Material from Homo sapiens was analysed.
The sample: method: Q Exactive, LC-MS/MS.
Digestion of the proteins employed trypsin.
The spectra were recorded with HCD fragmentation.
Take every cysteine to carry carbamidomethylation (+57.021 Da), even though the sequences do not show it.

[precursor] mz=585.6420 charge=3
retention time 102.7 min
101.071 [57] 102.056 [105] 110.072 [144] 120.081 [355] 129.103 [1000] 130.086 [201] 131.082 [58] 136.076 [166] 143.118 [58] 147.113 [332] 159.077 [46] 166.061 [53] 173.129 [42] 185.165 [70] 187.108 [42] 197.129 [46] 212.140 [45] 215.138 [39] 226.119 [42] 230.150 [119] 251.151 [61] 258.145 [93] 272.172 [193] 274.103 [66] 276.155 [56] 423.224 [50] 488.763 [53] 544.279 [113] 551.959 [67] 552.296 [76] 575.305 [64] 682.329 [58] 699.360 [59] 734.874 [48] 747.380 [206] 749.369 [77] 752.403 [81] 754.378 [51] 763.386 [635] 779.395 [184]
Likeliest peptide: TKGAFSRLDPTGTFEK (almost certain, 99%)
Mods: none
Chemical formula: C78H123N21O25
Calculated mass: 1753.8999 Da
Error: +2.4 ppm
Intensity explained: 68%
Cleavages seen: 8 of 15
Protein: 2,4-dienoyl-CoA reductase [(3E)-enoyl-CoA-producing], mitochondrial (DECR1, Q16698)
Location: 245-260
Observed mass: 1753.904 Da
Interpreted peaks: 147.11 = y1; 276.16 = y2; 423.22 = y3; 779.40 = y7; 699.36 = y12(2+); 734.87 = y13(2+); 763.39 = y14(2+); 551.96 = y15(3+); 230.15 = b2; 488.76 = b9(2+); 129.10 = y1-18; 130.09 = y1-17; 258.15 = y2-18; 754.38 = y14-18(2+); 212.14 = b2-18; 131.08 = int(TG-28); 159.08 = int(TG); 102.06 = Imm-E; 120.08 = Imm-F; 552.30 = y15(3+)+i